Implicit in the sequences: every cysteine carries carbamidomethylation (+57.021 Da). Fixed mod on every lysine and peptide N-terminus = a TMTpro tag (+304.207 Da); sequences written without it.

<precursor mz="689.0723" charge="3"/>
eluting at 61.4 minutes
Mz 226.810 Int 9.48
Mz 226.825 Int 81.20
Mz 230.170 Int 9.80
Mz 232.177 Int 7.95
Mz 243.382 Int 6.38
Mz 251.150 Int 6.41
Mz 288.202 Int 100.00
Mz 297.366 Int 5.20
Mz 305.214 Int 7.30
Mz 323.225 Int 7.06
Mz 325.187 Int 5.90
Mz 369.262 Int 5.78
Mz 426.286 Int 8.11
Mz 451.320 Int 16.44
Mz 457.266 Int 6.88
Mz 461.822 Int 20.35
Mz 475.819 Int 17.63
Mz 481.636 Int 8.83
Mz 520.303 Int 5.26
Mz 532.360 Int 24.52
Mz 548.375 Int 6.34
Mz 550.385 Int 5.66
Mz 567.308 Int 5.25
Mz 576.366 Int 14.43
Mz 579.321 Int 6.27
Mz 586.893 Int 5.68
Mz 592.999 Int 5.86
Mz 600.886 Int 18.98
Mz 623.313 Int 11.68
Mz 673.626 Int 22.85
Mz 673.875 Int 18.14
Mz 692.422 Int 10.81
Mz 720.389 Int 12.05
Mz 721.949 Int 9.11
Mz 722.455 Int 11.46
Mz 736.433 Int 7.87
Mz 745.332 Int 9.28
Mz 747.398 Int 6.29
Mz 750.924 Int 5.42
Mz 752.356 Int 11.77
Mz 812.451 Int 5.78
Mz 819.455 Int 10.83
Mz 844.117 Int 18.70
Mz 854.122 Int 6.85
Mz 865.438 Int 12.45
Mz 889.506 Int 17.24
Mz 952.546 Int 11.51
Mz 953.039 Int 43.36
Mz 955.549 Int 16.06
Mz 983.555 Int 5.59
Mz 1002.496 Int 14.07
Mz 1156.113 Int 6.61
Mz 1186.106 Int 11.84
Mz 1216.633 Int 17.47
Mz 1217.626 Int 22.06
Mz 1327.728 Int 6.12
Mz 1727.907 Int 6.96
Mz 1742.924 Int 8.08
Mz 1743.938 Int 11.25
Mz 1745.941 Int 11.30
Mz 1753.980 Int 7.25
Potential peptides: {"KNVLHLEYGDIR": "99%"}
Molecular formula: C81[13C]14H155N21[15N]4O25; Calculated monoisotopic mass: 2064.1977 Da; Mass error: -1.3 ppm; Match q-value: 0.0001; Source protein: UDP-N-acetylenolpyruvoylglucosamine reductase (murB, P61433); Position in protein: 188-199; Taxon: Bdellovibrio bacteriovorus; Observed mass: 2064.195 Da
Peak identities:
Mz 226.810 Int 9.48 ?
Mz 226.825 Int 81.20 ?
Mz 230.170 Int 9.80 ?
Mz 232.177 Int 7.95 ?
Mz 243.382 Int 6.38 ?
Mz 251.150 Int 6.41 ?
Mz 288.202 Int 100.00 y2
Mz 297.366 Int 5.20 ?
Mz 305.214 Int 7.30 whole tag
Mz 323.225 Int 7.06 ?
Mz 325.187 Int 5.90 ?
Mz 369.262 Int 5.78 b1²⁺
Mz 426.286 Int 8.11 b2²⁺
Mz 451.320 Int 16.44 ?
Mz 457.266 Int 6.88 ?
Mz 461.822 Int 20.35 ?
Mz 475.819 Int 17.63 b3²⁺
Mz 481.636 Int 8.83 ?
Mz 520.303 Int 5.26 ?
Mz 532.360 Int 24.52 b4²⁺
Mz 548.375 Int 6.34 ?
Mz 550.385 Int 5.66 ?
Mz 567.308 Int 5.25 ?
Mz 576.366 Int 14.43 ?
Mz 579.321 Int 6.27 ?
Mz 586.893 Int 5.68 ?
Mz 592.999 Int 5.86 ?
Mz 600.886 Int 18.98 b5²⁺
Mz 623.313 Int 11.68 y5
Mz 673.626 Int 22.85 ?
Mz 673.875 Int 18.14 ?
Mz 692.422 Int 10.81 ?
Mz 720.389 Int 12.05 ?
Mz 721.949 Int 9.11 b7²⁺
Mz 722.455 Int 11.46 b7²⁺ 13C
Mz 736.433 Int 7.87 ?
Mz 745.332 Int 9.28 ?
Mz 747.398 Int 6.29 ?
Mz 750.924 Int 5.42 ?
Mz 752.356 Int 11.77 y6
Mz 812.451 Int 5.78 ?
Mz 819.455 Int 10.83 ?
Mz 844.117 Int 18.70 ?
Mz 854.122 Int 6.85 ?
Mz 865.438 Int 12.45 y7
Mz 889.506 Int 17.24 b10²⁺
Mz 952.546 Int 11.51 ?
Mz 953.039 Int 43.36 ?
Mz 955.549 Int 16.06 ?
Mz 983.555 Int 5.59 ?
Mz 1002.496 Int 14.07 y8
Mz 1156.113 Int 6.61 ?
Mz 1186.106 Int 11.84 ?
Mz 1216.633 Int 17.47 ?
Mz 1217.626 Int 22.06 ?
Mz 1327.728 Int 6.12 ?
Mz 1727.907 Int 6.96 ?
Mz 1742.924 Int 8.08 ?
Mz 1743.938 Int 11.25 ?
Mz 1745.941 Int 11.30 ?
Mz 1753.980 Int 7.25 ?

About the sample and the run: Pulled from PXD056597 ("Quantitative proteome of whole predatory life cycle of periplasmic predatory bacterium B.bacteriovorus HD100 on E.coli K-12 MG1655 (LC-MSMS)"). Biological source: Bdellovibrio bacteriovorus HD100. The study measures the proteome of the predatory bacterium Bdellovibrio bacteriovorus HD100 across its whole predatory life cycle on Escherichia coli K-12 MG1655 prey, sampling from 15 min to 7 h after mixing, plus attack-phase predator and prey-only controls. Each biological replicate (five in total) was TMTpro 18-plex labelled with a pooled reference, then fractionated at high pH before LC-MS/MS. Sample details: strain: HD100 and K-12 MG1655; material: cell pellet; genotype: wild type; medium: Ca/HEPES buffer. Protein digestion was performed with trypsin. Instrument of acquisition: Orbitrap Fusion Lumos.